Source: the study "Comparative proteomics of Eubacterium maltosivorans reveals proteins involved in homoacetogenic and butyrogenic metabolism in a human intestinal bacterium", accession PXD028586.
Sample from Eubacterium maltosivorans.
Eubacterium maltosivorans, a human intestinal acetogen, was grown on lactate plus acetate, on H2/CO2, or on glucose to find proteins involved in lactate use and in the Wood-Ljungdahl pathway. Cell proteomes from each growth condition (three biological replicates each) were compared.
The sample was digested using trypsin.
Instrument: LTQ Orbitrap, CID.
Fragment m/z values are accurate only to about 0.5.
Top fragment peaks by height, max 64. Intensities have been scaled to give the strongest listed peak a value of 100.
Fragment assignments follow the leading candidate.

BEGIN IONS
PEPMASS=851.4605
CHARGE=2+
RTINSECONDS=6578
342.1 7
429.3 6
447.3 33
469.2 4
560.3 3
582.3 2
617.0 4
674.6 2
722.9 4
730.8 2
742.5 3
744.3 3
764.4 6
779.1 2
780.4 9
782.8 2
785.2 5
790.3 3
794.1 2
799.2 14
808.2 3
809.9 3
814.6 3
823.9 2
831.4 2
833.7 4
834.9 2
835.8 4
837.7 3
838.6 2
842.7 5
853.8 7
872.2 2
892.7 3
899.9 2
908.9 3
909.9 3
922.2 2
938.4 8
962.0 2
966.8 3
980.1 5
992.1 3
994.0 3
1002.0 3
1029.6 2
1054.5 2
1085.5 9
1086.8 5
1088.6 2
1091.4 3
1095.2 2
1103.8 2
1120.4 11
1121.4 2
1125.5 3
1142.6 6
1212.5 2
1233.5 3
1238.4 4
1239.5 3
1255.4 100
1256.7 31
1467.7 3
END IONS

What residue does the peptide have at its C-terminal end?
Serine (S)

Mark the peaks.
b11 1255.4, y4 447.3, b14²⁺ 799.2, y10 1120.4, b9 1085.5, b8 938.4, b10 1142.6, y7 764.4, b4 469.2, y11 1233.5, y5 560.3, b13 1467.7, b10-NH3 1125.5, y10 iso1 1121.4, b5 582.3

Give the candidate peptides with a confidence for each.
1) LIELINNKFGLPDES | 99%

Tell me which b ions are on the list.
b4, b5, b8, b9, b10, b11, b13 and b14.

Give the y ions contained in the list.
y4, y5, y7, y10 and y11.

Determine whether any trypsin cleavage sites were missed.
Yes; the enzyme missed 1, after K8.

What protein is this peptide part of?
HPr family phosphocarrier protein (CPZ25_001015, A0A4P9CF37), residues 77 to 91.